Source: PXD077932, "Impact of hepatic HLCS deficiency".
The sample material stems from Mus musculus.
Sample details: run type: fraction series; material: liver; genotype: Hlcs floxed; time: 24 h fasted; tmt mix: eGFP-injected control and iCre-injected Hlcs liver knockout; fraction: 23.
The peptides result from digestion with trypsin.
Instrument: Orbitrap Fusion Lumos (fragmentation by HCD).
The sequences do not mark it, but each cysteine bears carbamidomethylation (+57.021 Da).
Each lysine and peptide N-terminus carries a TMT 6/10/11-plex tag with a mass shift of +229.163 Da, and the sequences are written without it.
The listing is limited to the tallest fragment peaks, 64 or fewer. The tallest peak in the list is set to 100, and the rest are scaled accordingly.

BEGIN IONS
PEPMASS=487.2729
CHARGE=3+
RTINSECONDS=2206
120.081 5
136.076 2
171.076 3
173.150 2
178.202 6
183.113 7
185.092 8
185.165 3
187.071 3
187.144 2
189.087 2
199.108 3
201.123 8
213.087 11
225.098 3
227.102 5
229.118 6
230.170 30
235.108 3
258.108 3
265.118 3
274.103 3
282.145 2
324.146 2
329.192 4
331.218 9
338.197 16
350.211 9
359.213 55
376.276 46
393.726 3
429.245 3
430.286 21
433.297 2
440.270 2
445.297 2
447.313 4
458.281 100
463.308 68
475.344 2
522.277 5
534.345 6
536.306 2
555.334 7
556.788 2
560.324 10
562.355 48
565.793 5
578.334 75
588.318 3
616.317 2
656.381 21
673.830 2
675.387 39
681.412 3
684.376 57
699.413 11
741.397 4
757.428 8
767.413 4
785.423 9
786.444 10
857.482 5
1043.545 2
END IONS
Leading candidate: EVPETPDSK (confidence 0.99)
PTMs: only the fixed ones
Chemical formula: C58[13C]8H108N12[15N]2O22
Calculated monoisotopic mass: 1458.7972 Da
Precursor mass error: -0.2 ppm
Explained intensity: 75%
Bond coverage: 8 of 8
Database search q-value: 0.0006
Protein: 17S U2 SnRNP complex component HTATSF1 (Htatsf1, Q8BGC0)
Residues: 105-113
Observed mass: 1458.797 Da
Fragment ions:
m/z 458.281: b_2
m/z 578.334: y_3
m/z 463.308: y_2
m/z 684.376: b_4
m/z 359.213: b_1
m/z 376.276: y_1
m/z 675.387: y_4
m/z 230.170: intact tag
m/z 656.381: a_4
m/z 430.286: a_2
m/z 338.197: y_4 2+
m/z 213.087: PD internal
m/z 560.324: y_3-H2O
m/z 331.218: a_1
m/z 785.423: b_5
m/z 185.092: PD-CO internal
m/z 757.428: a_5
m/z 555.334: b_3
m/z 227.102: PE internal
m/z 767.413: b_5-H2O
m/z 329.192: y_4-H2O 2+
m/z 199.108: TP internal
m/z 445.297: y_2-H2O
m/z 440.270: b_2-H2O